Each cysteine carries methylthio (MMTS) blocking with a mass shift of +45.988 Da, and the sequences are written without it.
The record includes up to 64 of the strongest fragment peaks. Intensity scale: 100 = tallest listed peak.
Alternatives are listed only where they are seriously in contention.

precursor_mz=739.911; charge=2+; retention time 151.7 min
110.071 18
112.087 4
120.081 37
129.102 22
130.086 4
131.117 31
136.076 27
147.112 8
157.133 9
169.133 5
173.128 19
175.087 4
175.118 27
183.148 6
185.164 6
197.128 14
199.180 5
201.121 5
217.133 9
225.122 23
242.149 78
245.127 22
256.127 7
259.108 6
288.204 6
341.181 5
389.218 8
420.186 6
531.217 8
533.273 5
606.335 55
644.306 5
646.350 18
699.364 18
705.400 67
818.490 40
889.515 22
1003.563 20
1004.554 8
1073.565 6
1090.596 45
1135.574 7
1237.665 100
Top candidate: IQFSNAIVGNFLR [99%]
Modified residues: none | Monoisotopic mass: 1477.8041 Da | Bonds covered: 9 of 12 | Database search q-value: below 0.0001 | Protein match: Peroxisomal ATPase PEX1 (PEX1, P24004) | Protein positions: 14-26 | Measured neutral mass: 1477.807 Da | Stretches of unproven order: I1-Q2, G9-F11
Interpreted peaks: 112.09 (immonium R-NH3), 120.08 (immonium F), 175.12 (y1+), 225.12 (b2-NH3+), 242.15 (b2+), 288.20 (y2+), 389.22 (b3+), 420.19 (internal-FSNA), 606.34 (y5+), 644.31 (b6-NH3+), 705.40 (y6+), 818.49 (y7+), 889.52 (y8+), 1003.56 (y9+), 1073.57 (y10-NH3+), 1090.60 (y10+), 1237.67 (y11+)

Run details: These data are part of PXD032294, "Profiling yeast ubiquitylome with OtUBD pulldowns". Sample origin: Saccharomyces cerevisiae. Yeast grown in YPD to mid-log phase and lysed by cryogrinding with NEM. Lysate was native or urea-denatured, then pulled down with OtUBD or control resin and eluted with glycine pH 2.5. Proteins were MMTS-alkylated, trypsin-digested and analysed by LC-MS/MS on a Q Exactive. Experimental condition: material: whole cell lysate, affinity pulldown eluate; medium: YPD; time: mid-exponential phase. Proteins were proteolysed with trypsin. Acquisition was done on Q Exactive.